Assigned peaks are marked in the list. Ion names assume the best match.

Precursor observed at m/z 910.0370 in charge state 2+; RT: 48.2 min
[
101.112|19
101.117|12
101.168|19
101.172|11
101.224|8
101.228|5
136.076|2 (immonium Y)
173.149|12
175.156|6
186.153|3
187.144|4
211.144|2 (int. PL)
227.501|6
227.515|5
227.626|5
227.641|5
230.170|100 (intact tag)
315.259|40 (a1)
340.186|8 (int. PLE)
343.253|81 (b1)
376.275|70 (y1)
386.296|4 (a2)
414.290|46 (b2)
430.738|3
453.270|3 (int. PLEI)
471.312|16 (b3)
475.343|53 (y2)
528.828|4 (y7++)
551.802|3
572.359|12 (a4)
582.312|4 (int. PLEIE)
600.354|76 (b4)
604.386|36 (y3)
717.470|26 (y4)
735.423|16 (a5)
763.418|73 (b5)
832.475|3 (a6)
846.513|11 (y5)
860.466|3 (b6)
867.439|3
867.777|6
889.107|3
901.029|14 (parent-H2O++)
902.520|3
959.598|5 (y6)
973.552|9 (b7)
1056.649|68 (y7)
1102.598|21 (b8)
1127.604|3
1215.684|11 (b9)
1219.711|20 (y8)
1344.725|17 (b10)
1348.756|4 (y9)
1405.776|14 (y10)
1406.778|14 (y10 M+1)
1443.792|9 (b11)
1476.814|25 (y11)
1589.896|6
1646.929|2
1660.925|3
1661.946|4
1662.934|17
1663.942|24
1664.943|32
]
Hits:
1) (tmt)-IAGEYPLEIEVK(tmt), high
PTMs: a TMT 6/10/11-plex tag on the N-terminus and a TMT 6/10/11-plex tag on K12 | Formula: C79[13C]8H141N15[15N]2O24 | Calculated monoisotopic mass: 1818.0544 Da | Error: +2.7 ppm | Matched intensity: 80% | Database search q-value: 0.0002 | Observed mass: 1818.059 Da | Stretches of unproven order: none

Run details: Origin (species): Oceanidesulfovibrio marinus. Sample conditions: run type: fraction series; strain: CS1; material: cells. Digested with trypsin. Tandem mass spectra were obtained on Q Exactive Plus by means of HCD fragmentation.